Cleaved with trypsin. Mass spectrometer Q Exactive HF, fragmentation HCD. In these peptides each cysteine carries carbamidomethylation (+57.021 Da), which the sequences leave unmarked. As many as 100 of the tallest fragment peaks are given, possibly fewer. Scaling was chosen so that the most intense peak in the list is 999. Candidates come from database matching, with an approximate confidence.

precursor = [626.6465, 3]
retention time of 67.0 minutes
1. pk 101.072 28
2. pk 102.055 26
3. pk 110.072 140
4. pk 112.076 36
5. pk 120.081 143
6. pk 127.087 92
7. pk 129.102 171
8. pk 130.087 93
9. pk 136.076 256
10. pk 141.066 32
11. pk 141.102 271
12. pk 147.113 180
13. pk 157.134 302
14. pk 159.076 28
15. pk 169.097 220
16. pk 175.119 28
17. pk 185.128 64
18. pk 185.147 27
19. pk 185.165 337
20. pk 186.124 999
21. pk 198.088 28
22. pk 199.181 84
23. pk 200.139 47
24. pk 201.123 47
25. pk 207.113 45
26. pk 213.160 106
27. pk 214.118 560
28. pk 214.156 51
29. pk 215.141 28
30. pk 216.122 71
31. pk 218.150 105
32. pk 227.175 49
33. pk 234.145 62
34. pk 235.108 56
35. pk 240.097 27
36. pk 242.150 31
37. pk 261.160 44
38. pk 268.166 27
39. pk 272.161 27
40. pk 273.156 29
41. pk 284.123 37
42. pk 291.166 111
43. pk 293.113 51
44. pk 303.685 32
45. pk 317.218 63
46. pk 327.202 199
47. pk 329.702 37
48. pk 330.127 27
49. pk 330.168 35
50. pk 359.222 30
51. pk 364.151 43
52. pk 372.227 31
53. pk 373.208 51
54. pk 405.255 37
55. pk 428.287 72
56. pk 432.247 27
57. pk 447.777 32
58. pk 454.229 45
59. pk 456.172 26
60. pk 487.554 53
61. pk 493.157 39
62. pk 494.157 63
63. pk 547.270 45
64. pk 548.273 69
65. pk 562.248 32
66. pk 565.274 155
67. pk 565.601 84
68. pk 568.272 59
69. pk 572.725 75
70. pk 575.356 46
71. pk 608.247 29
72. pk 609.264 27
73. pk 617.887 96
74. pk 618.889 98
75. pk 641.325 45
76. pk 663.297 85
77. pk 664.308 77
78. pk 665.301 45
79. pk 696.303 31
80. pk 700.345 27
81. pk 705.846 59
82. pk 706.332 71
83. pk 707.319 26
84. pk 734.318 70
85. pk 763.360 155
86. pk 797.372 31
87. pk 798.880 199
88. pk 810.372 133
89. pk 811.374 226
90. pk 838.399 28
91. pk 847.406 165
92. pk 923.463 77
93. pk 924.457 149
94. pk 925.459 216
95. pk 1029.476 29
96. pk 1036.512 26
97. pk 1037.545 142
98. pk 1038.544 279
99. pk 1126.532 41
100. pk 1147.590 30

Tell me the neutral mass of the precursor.
1876.918 Da. Working: subtract the proton mass 1.00728 from the m/z, then multiply by 3.

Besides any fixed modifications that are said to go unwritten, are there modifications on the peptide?
No.

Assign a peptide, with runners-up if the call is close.
AIPADELRDITDNYGSK (0.99)

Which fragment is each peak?
147.113 is y1 | 234.145 is y2 | 291.166 is y3 | 454.229 is y4 | 568.272 is y5 | 641.325 is y11 2+ | 705.846 is y12 2+ | 763.360 is y13 2+ | 798.880 is y14 2+ | 847.406 is y15 2+ | 565.274 is y15 3+ | 185.128 is b2 | 129.102 is y1-H2O | 130.087 is y1-NH3 | 273.156 is y3-H2O | 838.399 is y15-H2O 2+ | 157.134 is a2 | 284.123 is int PAD | 330.168 is int DIT | 102.055 is immonium E | 136.076 is immonium Y